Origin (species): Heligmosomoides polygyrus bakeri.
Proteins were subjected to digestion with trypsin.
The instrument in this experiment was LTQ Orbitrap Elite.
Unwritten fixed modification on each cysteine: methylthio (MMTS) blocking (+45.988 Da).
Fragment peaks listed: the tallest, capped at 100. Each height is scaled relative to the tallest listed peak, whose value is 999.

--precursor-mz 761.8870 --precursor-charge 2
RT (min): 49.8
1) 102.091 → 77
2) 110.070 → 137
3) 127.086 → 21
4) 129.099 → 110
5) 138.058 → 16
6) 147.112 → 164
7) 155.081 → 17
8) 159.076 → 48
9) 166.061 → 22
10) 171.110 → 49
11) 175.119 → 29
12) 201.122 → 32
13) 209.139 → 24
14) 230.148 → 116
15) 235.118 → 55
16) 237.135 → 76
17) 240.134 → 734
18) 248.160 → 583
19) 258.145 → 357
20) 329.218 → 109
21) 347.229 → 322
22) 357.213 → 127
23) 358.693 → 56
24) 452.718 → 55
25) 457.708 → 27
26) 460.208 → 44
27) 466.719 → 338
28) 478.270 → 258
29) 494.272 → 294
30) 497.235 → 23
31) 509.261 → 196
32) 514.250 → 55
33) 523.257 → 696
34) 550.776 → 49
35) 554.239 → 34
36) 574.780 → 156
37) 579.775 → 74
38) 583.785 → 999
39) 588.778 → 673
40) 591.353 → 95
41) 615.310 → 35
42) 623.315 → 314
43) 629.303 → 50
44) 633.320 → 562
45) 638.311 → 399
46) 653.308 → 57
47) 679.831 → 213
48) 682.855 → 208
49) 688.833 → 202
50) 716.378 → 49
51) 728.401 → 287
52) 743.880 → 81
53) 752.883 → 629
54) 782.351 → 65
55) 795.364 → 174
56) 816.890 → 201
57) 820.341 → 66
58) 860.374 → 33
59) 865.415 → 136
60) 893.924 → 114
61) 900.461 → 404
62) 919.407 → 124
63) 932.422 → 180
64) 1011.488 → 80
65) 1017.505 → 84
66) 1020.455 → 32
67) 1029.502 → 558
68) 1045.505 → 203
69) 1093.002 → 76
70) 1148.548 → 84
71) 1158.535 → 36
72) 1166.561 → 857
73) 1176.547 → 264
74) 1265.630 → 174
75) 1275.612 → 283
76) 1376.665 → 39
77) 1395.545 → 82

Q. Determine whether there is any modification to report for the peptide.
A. No modification to report.

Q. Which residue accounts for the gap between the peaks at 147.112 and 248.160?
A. Measured gap 101.048 versus residue mass 101.048: a match to threonine (T).

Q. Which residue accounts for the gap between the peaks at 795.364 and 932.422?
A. Peak-to-peak difference 137.058; matches histidine (H), residue mass 137.059.

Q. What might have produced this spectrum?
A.
  GTVVHEGDHLMVTK (0.99)

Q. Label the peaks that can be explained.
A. 583.785 y10^2+, 1166.561 y10, 240.134 b3-18, 523.257 b10^2+, 588.778 b11^2+, 752.883 parent-18^2+, 248.160 y2, 633.320 y11^2+, 1029.502 y9, 900.461 y8, 638.311 b12^2+, 258.145 b3, 466.719 b9^2+, 347.229 y3, 623.315 b6, 494.272 b5, 1275.612 b12, 1176.547 b11, 478.270 y4, 679.831 b13-18^2+, 682.855 y12^2+, 1045.505 b10, 688.833 b13^2+, 932.422 b9, 1265.630 y11, 795.364 b8, 147.112 y1, 574.780 y10-18^2+, 110.070 imm. H, 357.213 b4, 230.148 a3, 329.218 y3-18, 591.353 y5, 1148.548 y10-18, 1017.505 a10, 1011.488 y9-18, 237.135 VH internal, 579.775 b11-18^2+, 514.250 b10-18^2+, 629.303 b12-18^2+, 159.076 b2, 1376.665 b13, 1158.535 b11-18, 201.122 TV internal, 457.708 b9-18^2+, 209.139 VH-28 internal

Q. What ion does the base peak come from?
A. You are looking at y10^2+ at m/z 583.785, which corresponds to the last 10 residues (HEGDHLMVTK), charge 2+.